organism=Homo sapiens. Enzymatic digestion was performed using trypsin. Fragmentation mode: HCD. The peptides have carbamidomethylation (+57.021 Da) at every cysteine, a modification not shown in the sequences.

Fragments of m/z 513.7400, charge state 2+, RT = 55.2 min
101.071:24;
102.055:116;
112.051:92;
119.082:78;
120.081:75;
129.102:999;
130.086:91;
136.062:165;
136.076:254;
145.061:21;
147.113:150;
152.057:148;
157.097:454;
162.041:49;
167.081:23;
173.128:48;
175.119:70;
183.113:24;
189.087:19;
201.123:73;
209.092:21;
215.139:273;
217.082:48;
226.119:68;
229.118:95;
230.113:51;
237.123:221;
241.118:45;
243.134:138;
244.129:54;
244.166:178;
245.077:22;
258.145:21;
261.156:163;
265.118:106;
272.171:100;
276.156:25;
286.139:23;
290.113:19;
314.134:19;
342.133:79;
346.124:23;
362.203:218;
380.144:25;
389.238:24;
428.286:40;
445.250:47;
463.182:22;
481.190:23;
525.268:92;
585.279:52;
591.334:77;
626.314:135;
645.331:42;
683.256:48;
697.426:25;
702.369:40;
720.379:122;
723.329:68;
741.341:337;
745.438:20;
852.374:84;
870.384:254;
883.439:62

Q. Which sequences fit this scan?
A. [+43.0058]-LEDTYTNK 99%

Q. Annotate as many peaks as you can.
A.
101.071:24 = ?;
102.055:116 = Imm-E;
112.051:92 = ?;
119.082:78 = ?;
120.081:75 = ?;
129.102:999 = a1;
130.086:91 = y1-NH3;
136.062:165 = ?;
136.076:254 = Imm-Y;
145.061:21 = ?;
147.113:150 = y1;
152.057:148 = ?;
157.097:454 = b1;
162.041:49 = ?;
167.081:23 = ?;
173.128:48 = ?;
175.119:70 = ?;
183.113:24 = ?;
189.087:19 = int. DT-CO;
201.123:73 = ?;
209.092:21 = ?;
215.139:273 = ?;
217.082:48 = int. DT;
226.119:68 = ?;
229.118:95 = ?;
230.113:51 = ?;
237.123:221 = int. TY-CO;
241.118:45 = ?;
243.134:138 = ?;
244.129:54 = y2-NH3;
244.166:178 = ?;
245.077:22 = int. ED;
258.145:21 = a2;
261.156:163 = y2;
265.118:106 = int. TY;
272.171:100 = ?;
276.156:25 = ?;
286.139:23 = b2;
290.113:19 = ?;
314.134:19 = ?;
342.133:79 = ?;
346.124:23 = int. EDT;
362.203:218 = y3;
380.144:25 = int. DTY;
389.238:24 = ?;
428.286:40 = ?;
445.250:47 = ?;
463.182:22 = ?;
481.190:23 = int. DTYT;
525.268:92 = y4;
585.279:52 = ?;
591.334:77 = ?;
626.314:135 = y5;
645.331:42 = ?;
683.256:48 = ?;
697.426:25 = ?;
702.369:40 = ?;
720.379:122 = ?;
723.329:68 = y6-H2O;
741.341:337 = y6;
745.438:20 = ?;
852.374:84 = y7-H2O;
870.384:254 = y7;
883.439:62 = ?

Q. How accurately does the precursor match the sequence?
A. That is an error of -1.1 ppm, since the calculated m/z is 513.7406.

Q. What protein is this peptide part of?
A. Hydroxymethylglutaryl-CoA synthase, mitochondrial (HMGCS2, P54868), residues 343 to 350.